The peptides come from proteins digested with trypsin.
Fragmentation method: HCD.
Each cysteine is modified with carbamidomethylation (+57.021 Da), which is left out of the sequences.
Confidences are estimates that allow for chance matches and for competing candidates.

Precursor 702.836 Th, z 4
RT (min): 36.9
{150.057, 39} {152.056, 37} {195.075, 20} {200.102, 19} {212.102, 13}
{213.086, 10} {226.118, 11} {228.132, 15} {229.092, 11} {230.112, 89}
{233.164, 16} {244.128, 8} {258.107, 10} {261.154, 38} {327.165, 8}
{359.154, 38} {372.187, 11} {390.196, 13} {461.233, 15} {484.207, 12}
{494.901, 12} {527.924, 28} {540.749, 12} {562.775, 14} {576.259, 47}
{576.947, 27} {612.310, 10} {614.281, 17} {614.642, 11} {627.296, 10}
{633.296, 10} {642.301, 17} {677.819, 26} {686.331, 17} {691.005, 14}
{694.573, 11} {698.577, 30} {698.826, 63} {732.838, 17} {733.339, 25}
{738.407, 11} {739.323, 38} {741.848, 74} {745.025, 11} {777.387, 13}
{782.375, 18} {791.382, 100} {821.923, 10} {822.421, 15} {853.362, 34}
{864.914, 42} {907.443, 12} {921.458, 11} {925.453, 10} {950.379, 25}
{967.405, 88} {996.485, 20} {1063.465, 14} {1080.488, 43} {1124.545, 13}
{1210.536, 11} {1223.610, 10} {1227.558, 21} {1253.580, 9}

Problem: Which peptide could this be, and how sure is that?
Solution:
  TQEPTQQHFSVAQVFLNNYDAENK (confidence 0.99)

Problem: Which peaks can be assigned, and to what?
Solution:
200.102,AQ internal
212.102,b(2)-H2O
213.086,b(2)-NH3
228.132,QV internal
229.092,NN internal
230.112,b(2)
244.128,y(2)-NH3
258.107,QE internal
261.154,y(2)
327.165,PTQ internal
359.154,b(3)
372.187,y(3)-H2O
390.196,y(3)
461.233,y(4)
484.207,y(8)^2
540.749,y(9)^2
576.259,y(5)
614.281,y(10)^2
633.296,b(11)-H2O^2
642.301,b(11)^2
677.819,b(12)^2
698.577,precursor-NH3^4
698.826,precursor-NH3^4 iso1
732.838,b(13)-H2O^2
733.339,b(13)-NH3^2
739.323,y(6)
741.848,b(13)^2
782.375,b(14)-H2O^2
791.382,b(14)^2
853.362,y(7)
864.914,b(15)^2
921.458,b(16)^2
950.379,y(8)-NH3
967.405,y(8)
1063.465,y(9)-NH3
1080.488,y(9)
1210.536,y(10)-NH3
1227.558,y(10)